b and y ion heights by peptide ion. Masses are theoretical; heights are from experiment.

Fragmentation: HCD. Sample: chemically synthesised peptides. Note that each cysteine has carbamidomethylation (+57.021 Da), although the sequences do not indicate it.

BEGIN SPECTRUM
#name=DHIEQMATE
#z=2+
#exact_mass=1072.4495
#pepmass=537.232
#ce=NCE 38
148.060 <68%>(y(1)+) 249.108 <51%>(y(2)+) 253.093 <100%>(b(2)+) 312.143 <2%>(b(5)++) 366.177 <48%>(b(3)+)
495.220 <29%>(b(4)+) 623.278 <55%>(b(5)+) 754.319 <19%>(b(6)+) 825.356 <5%>(b(7)+)
END SPECTRUM

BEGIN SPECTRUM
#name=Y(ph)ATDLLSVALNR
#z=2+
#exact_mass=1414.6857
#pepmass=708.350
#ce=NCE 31
175.119 <6%>(y(1)+) 289.162 <10%>(y(2)+) 315.074 <21%>(b(2)+) 402.246 <15%>(y(3)+) 416.122 <16%>(b(3)+)
473.283 <49%>(y(4)+) 531.149 <12%>(b(4)+) 572.352 <23%>(y(5)+) 644.233 <13%>(b(5)+) 659.383 <100%>(y(6)+)
757.317 <4%>(b(6)+) 772.468 <69%>(y(7)+) 844.349 <1%>(b(7)+) 885.552 <26%>(y(8)+) 1000.579 <29%>(y(9)+)
1101.626 <17%>(y(10)+)
END SPECTRUM

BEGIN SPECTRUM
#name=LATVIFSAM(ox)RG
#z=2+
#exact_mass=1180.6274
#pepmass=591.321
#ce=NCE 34
185.128 <46%>(b(2)+) 286.176 <49%>(b(3)+) 342.660 <4%>(y(6)++) 385.245 <18%>(b(4)+) 450.213 <10%>(y(4)+)
537.245 <48%>(y(5)+) 684.313 <100%>(y(6)+) 797.397 <76%>(y(7)+) 896.466 <17%>(y(8)+) 997.514 <14%>(y(9)+)
1068.551 <6%>(y(10)+)
END SPECTRUM

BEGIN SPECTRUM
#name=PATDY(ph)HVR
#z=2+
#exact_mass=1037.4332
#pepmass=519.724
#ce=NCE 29
169.097 <39%>(b(2)+) 175.119 <18%>(y(1)+) 270.145 <10%>(b(3)+) 274.187 <6%>(y(2)+) 327.642 <2%>(y(4)++)
385.172 <13%>(b(4)+) 411.246 <8%>(y(3)+) 435.679 <42%>(y(6)++) 471.197 <34%>(y(7)++) 628.201 <1%>(b(5)+)
654.276 <28%>(y(4)+) 765.260 <7%>(b(6)+) 769.303 <26%>(y(5)+) 864.329 <6%>(b(7)+) 870.351 <100%>(y(6)+)
941.388 <56%>(y(7)+)
END SPECTRUM

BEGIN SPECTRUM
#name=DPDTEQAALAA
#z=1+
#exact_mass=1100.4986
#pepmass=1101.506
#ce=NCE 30
213.087 <19%>(b(2)+) 328.114 <16%>(b(3)+) 429.162 <26%>(b(4)+) 544.309 <3%>(y(6)+) 558.204 <29%>(b(5)+)
686.263 <45%>(b(6)+) 757.300 <79%>(b(7)+) 828.337 <100%>(b(8)+) 941.421 <35%>(b(9)+) 1012.458 <11%>(b(10)+)
END SPECTRUM

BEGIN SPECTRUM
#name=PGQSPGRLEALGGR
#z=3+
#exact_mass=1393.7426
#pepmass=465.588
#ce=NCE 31
155.081 <7%>(b(2)+) 175.119 <3%>(y(1)+) 283.140 <7%>(b(3)+) 289.162 <3%>(y(3)+) 370.172 <2%>(b(4)+)
402.246 <2%>(y(4)+) 461.741 <1%>(b(9)++) 464.770 <2%>(y(9)++) 473.283 <5%>(y(5)+) 513.296 <31%>(y(10)++)
556.812 <36%>(y(11)++) 602.326 <2%>(y(6)+) 620.841 <26%>(y(12)++) 649.352 <100%>(y(13)++) 715.410 <2%>(y(7)+)
END SPECTRUM

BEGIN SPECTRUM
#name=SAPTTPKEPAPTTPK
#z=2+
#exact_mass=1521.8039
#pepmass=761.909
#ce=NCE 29
147.113 <4%>(y(1)+) 159.076 <2%>(b(2)+) 244.166 <55%>(y(2)+) 256.129 <4%>(b(3)+) 345.213 <7%>(y(3)+)
357.177 <1%>(b(4)+) 458.225 <4%>(b(5)+) 533.301 <9%>(y(10)++) 543.314 <12%>(y(5)+) 583.824 <9%>(y(11)++)
682.875 <100%>(y(13)++) 683.372 <82%>(b(7)+) 711.404 <19%>(y(7)+) 718.393 <5%>(y(14)++) 812.415 <9%>(b(8)+)
840.446 <7%>(y(8)+) 968.541 <2%>(y(9)+) 980.505 <11%>(b(10)+) 1065.594 <60%>(y(10)+) 1166.642 <6%>(y(11)+)
1178.605 <2%>(b(12)+) 1267.689 <6%>(y(12)+) 1279.653 <12%>(b(13)+) 1364.742 <2%>(y(13)+)
END SPECTRUM

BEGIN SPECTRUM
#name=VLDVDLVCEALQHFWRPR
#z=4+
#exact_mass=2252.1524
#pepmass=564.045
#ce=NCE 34
175.119 <4%>(y(1)+) 213.160 <16%>(b(2)+) 272.172 <6%>(y(2)+) 307.680 <1%>(y(4)++) 328.187 <17%>(b(3)+)
427.255 <3%>(b(4)+) 428.273 <1%>(y(3)+) 449.743 <4%>(y(6)++) 500.582 <4%>(y(11)+++) 513.773 <5%>(y(7)++)
533.605 <1%>(y(12)+++) 542.282 <9%>(b(5)+) 570.315 <12%>(y(8)++) 605.833 <25%>(y(9)++) 614.352 <1%>(y(4)+)
655.366 <5%>(b(6)+) 661.337 <2%>(b(16)+++) 670.355 <29%>(y(10)++) 750.370 <100%>(y(11)++) 754.435 <2%>(b(7)+)
799.904 <50%>(y(12)++) 856.446 <22%>(y(13)++) 898.479 <2%>(y(6)+) 913.960 <51%>(y(14)++) 914.465 <59%>(b(8)+)
963.494 <5%>(y(15)++) 1021.007 <4%>(y(16)++) 1026.538 <1%>(y(7)+)
END SPECTRUM